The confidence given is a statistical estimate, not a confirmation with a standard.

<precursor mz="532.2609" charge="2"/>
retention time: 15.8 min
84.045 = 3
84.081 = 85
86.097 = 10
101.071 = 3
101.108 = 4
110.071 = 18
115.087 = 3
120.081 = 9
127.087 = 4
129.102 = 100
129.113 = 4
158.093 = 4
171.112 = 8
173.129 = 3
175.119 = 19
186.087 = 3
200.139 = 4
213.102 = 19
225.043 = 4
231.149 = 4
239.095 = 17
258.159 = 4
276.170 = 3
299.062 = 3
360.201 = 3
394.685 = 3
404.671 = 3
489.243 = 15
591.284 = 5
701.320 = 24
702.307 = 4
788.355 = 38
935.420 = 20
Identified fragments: 175.119 = y1 | 360.201 = y3 | 489.243 = y4 | 701.320 = y6 | 788.355 = y7 | 394.685 = y7²⁺ | 935.420 = y8 | 276.170 = b2 | 158.093 = y1-NH3 | 258.159 = b2-H2O | 101.108 = a1 | 84.045 = imm. E-H2O | 84.081 = imm. K-NH3 | 120.081 = imm. F | 129.113 = imm. R
Ranking:
1. KFSPDENAR - 0.99
PTMs: none
Formula: C45H70N14O16
Precursor error: -2.0 ppm
Share of listed intensity explained: 53%
Cleavages seen: 6 of 8
Residues the ladder does not order: P4-D5, N7-A8

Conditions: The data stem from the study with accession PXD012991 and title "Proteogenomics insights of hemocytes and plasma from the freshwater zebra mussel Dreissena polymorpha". Taxonomy: Dreissena polymorpha. The peptides come from proteins digested with trypsin. The measurements were made on Q Exactive.